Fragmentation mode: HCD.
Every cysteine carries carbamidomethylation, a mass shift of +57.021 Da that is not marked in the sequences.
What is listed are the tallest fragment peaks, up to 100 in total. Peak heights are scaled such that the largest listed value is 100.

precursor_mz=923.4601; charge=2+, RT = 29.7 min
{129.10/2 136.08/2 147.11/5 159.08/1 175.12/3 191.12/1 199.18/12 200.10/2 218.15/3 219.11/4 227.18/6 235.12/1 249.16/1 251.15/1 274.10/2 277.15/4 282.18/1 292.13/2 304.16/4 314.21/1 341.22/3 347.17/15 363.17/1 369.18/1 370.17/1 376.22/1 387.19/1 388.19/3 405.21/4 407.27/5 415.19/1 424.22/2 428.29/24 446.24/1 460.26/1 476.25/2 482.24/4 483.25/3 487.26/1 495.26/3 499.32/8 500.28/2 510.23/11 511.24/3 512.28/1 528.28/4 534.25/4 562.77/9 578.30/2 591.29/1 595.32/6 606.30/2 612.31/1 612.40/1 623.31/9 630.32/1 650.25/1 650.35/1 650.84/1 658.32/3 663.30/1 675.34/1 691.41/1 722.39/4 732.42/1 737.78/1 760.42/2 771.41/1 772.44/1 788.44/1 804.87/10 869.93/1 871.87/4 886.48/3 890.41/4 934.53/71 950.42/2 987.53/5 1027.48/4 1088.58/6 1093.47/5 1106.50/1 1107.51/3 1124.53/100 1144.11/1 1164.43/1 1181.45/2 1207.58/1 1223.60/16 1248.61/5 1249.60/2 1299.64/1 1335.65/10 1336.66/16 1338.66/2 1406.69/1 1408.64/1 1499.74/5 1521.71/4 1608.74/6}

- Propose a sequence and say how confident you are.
  1) FAQYLVPHNLETEER, 99%

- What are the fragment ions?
  y9: 1124.53
y10: 1223.60
b3: 347.17
b4: 510.23
y9 2+: 562.77
b5: 623.31
a5: 595.32
y12: 1499.74
y7: 890.41
y8: 1027.48
b2: 219.11
y2: 304.16
y4: 534.25
a4: 482.24
internal YL: 277.15
b6: 722.39
internal QYL: 405.21
y9-NH3: 1107.51
y1: 175.12
internal QY: 292.13
b5-NH3: 606.30
immonium Y: 136.08
internal AQ: 200.10
internal AQYL: 476.25
internal PH: 235.12
internal YLV: 376.22
y3-H2O: 415.19
y5: 663.30
internal PHNLE: 591.29
internal YL-CO: 249.16
y10 2+: 612.31
a2: 191.12
internal AQY: 363.17

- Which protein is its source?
  Sister chromatid cohesion protein PDS5 homolog A (PDS5A, Q29RF7), residues 469 to 483.